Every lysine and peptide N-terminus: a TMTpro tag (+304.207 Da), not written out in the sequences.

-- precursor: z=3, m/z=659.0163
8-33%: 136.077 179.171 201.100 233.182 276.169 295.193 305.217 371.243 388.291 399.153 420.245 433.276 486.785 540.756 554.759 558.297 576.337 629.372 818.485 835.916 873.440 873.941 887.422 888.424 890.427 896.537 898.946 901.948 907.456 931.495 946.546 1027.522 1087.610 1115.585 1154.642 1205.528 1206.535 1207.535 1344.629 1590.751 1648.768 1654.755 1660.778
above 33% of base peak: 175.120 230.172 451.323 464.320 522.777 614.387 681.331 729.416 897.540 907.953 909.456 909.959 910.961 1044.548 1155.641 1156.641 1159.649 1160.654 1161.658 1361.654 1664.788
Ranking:
- QRGPGEDAMDYK (firm, 99%)
PTMs: only the fixed ones; Calculated monoisotopic mass: 1974.0126 Da; Precursor mass error: +7.3 ppm; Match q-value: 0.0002; Protein: RAC-beta serine/threonine-protein kinase (Akt2, Q60823); Location: 112-123; Organism: Mus musculus; Order not shown by the fragments: G3-D7
Ion assignments:
451.32  y1 +K
614.39  y2 +Y
729.42  y3 +D
931.50  y5 +AM
433.28  b1 +Q
295.19  b2^2+ +R
1044.55  b7
522.78  b7^2+
1115.59  b8 +A
558.30  b8^2+
1361.65  b10 +MD
681.33  b10^2+
629.37  b3-NH3
1027.52  b7-NH3
1344.63  b10-NH3
399.15  internal PGED
136.08  immonium Y
305.22  whole tag

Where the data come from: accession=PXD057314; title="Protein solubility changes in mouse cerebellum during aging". The sample was taken from Mus musculus. Sample conditions: run type: fraction series; material: cerebellum; fraction: 54. The proteins underwent trypsin digestion. Which instrument and fragmentation? Orbitrap Exploris 480 and HCD.